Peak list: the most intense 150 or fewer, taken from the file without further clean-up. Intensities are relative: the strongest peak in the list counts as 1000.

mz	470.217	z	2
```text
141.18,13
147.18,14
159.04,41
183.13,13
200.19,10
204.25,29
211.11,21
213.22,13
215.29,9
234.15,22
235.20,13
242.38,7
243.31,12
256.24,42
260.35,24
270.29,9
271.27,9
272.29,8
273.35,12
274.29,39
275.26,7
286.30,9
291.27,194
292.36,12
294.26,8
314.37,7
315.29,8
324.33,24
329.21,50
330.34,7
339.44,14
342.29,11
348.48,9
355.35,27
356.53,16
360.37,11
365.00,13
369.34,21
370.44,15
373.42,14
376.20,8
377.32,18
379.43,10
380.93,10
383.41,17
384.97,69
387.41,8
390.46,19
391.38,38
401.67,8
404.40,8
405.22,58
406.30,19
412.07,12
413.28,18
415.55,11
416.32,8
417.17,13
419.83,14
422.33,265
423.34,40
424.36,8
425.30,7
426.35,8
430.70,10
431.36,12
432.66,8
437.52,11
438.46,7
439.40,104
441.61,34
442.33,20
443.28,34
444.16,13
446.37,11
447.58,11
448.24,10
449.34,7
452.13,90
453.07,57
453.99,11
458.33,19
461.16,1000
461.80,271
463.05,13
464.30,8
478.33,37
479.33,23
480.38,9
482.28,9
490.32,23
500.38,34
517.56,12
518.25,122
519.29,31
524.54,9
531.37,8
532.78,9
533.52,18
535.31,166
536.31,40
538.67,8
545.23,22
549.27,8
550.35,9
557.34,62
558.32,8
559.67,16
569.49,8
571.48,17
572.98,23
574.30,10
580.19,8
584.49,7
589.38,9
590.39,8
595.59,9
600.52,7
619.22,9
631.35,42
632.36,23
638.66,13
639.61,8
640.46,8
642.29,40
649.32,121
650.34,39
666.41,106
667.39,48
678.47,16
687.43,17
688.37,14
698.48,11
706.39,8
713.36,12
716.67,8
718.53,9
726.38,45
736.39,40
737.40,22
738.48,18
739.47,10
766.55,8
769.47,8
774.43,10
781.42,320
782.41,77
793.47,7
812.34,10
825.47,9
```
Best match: GTDMLMSGK, probability 99%
Elemental formula: C37H66N10O14S2 | Calculated monoisotopic mass: 938.4201 Da | Bonds covered: 6 of 8 | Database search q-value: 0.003 | Precursor neutral mass: 938.419 Da | Residues the ladder does not order: G1-T2, G8-K9
Ions assigned: p-H2O++ 461.16, y7+ 781.42, y4+ 422.33, y3+ 291.27, y5+ 535.31, b5+ 518.25, b6+ 649.32, y6+ 666.41, y7+ 13C 782.41, y6+ 13C 667.39, b6-H2O+ 631.35, b3-H2O+ 256.24, b2+ 159.04, y5+ 13C 536.31, y4+ 13C 423.34, b7+ 736.39, b6+ 13C 650.34, b5+ 13C 519.29, y2+ 204.25, b6-H2O+ 13C 632.36, a5+ 490.32, b7+ 13C 737.40

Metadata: Organisms in this study: Bathymodiolus thermophilus and Bathymodiolus azoricus. Sample conditions: material: gill tissue. Digestion protease: trypsin. Expect fragment mass errors of up to 0.5 m/z.